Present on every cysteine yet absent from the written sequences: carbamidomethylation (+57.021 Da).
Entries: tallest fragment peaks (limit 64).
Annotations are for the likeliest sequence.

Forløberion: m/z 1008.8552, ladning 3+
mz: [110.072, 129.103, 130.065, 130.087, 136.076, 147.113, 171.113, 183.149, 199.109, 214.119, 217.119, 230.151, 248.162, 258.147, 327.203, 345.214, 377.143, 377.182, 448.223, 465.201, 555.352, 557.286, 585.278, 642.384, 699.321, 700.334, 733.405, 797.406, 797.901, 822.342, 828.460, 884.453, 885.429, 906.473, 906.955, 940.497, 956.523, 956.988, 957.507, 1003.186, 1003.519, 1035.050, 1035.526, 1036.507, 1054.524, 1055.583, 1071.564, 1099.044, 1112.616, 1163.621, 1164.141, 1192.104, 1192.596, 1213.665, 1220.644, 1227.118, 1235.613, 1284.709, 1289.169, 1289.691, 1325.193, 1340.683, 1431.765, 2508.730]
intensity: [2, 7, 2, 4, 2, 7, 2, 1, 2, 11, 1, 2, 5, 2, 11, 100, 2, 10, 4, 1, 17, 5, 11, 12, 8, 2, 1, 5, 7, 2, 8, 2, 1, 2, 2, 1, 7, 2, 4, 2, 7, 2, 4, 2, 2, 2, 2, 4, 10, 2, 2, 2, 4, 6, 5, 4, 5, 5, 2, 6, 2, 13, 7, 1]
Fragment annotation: 110.072 Imm-H | 129.103 y1-18 | 130.087 y1-17 | 136.076 Imm-Y | 147.113 y1 | 171.113 internal PT-28 | 199.109 internal PT | 214.119 b2 | 230.151 y2-18 | 248.162 y2 | 258.147 internal TGV | 327.203 y3-18 | 345.214 y3 | 377.182 b3 | 448.223 b4 | 555.352 y5 | 557.286 a5 | 585.278 b5 | 642.384 y6 | 699.321 b6 | 797.406 b13(2+) | 797.901 b13(2+)+i | 828.460 y7 | 884.453 b8 | 956.523 y8 | 956.988 b16(2+) | 1003.186 precursor-17(3+) | 1003.519 precursor-17(3+)+i | 1055.583 y9 | 1099.044 b19(2+) | 1112.616 y10 | 1163.621 y20(2+) | 1192.104 b20(2+) | 1192.596 b20(2+)+i | 1213.665 y11 | 1220.644 y21(2+) | 1235.613 b21(2+) | 1284.709 y12 | 1289.169 y22(2+) | 1340.683 b23(2+) | 1431.765 y13
Proposed peptides:
1) VNYAHNGKQYRYVFATGVQWSPIPTK 0.99
PTMs: none
Molecular formula: C141H206N38O37
Precursor error: +1.0 ppm
Explained intensity: 87%
Bond coverage: 18 of 25
From protein: Beta,beta-carotene 15,15'-dioxygenase (BCO1, Q9HAY6)
Taxon: Homo sapiens

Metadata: Sampled organism(s): Homo sapiens. The peptides result from digestion with trypsin. The technique used to fragment the peptides was HCD.